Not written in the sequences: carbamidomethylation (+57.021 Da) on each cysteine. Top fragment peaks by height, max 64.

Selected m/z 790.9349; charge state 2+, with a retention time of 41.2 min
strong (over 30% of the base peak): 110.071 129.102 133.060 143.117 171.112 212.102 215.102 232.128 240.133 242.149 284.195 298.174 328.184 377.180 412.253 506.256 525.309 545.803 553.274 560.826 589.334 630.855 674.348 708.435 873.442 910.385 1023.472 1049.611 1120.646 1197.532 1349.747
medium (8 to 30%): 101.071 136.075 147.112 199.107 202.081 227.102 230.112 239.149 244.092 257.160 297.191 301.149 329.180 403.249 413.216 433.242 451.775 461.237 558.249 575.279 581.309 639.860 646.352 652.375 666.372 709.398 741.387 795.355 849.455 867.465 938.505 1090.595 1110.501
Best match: AVIQKPAPPFAGTAVN [90%]
Modified residues: none; Molecular formula: C73H117N19O20; Monoisotopic mass: 1579.8722 Da; Mass error: -10.7 ppm; Matched intensity: 59%; Bond coverage: 12 of 15; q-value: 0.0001; Precursor neutral mass: 1579.855 Da
Peaks accounted for:
b2: 171.112
int(IQ): 242.149
y1: 133.060
y9: 873.442
y2: 232.128
b13-H2O++: 630.855
a2: 143.117
b7: 708.435
b3: 284.195
int(AGT-H2O): 212.102
b11++: 560.826
b4: 412.253
b10: 1049.611
b10++: 525.309
int(FAGT): 377.180
y2-NH3: 215.102
b11: 1120.646
b12++: 589.334
b14: 1349.747
Imm-Q: 101.071
int(AGT): 230.112
b14-H2O++: 666.372
b9++: 451.775
int(QK): 257.160
b13++: 639.860
int(GTAV): 329.180
b8++: 403.249
int(AGTA): 301.149
int(KPA): 297.191
y5: 461.237
int(PAPPFA): 581.309
int(APPF): 413.216

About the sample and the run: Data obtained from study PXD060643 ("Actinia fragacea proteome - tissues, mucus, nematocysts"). The biological source of the sample is Actinia fragacea. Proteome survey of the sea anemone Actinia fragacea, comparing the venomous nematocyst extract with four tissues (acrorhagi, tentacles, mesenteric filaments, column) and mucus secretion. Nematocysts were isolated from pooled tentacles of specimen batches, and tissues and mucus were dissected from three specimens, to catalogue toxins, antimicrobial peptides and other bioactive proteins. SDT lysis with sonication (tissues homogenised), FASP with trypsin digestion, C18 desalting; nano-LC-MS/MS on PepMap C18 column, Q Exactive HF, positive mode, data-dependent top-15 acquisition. Recorded for this sample: extract: SDT buffer protein extract, trypsin digest. The peptides come from proteins digested with trypsin. Which instrument and fragmentation? Q Exactive HF and HCD.